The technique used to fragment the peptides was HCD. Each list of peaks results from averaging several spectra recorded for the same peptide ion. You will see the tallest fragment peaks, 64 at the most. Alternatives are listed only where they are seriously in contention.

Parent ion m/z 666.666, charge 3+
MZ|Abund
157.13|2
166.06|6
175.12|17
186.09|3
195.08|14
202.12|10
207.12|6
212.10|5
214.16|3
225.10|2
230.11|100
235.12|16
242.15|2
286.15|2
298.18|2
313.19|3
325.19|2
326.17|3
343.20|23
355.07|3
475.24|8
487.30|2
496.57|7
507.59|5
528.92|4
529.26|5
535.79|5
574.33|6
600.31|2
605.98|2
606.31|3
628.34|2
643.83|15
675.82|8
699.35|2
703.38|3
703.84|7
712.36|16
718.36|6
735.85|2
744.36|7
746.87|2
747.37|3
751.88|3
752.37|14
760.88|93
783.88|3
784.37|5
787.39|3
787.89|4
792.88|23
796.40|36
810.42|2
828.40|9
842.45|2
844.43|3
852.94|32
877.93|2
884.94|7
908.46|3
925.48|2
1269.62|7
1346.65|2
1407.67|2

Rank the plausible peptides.
  TQLAPHSEQM(ox)RESLAQR [99%]

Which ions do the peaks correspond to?
175.12 [y1], 202.12 [a2], 207.12 [PH-CO internal], 212.10 [b2-H2O], 214.16 [QL-CO internal], 225.10 [HS internal], 230.11 [b2], 235.12 [PH internal], 242.15 [QL internal], 286.15 [y2-NH3], 313.19 [QLA internal], 325.19 [b3-H2O], 326.17 [b3-NH3], 343.20 [b3], 487.30 [y4], 574.33 [y5], 643.83 [y11-CH4SO++], 675.82 [y11++], 703.38 [y6], 712.36 [y12-CH4SO++], 718.36 [b7-NH3], 735.85 [y12-NH3++], 744.36 [y12++], 760.88 [y13-CH4SO++], 783.88 [y13-H2O++], 784.37 [y13-NH3++], 792.88 [y13++], 796.40 [y14-CH4SO++], 828.40 [y14++], 842.45 [y7-NH3], 852.94 [y15-CH4SO++], 884.94 [y15++]

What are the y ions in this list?
y1, y4, y5, y6, y11, y12, y13, y14 and y15.

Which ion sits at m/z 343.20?
Peak m/z 343.20 -> b3: the first 3 residues (TQL), charge 1+.

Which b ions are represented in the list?
b2 and b3.

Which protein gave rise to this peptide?
Apolipoprotein A-I (Apoa1, Q00623), residues 184 to 200.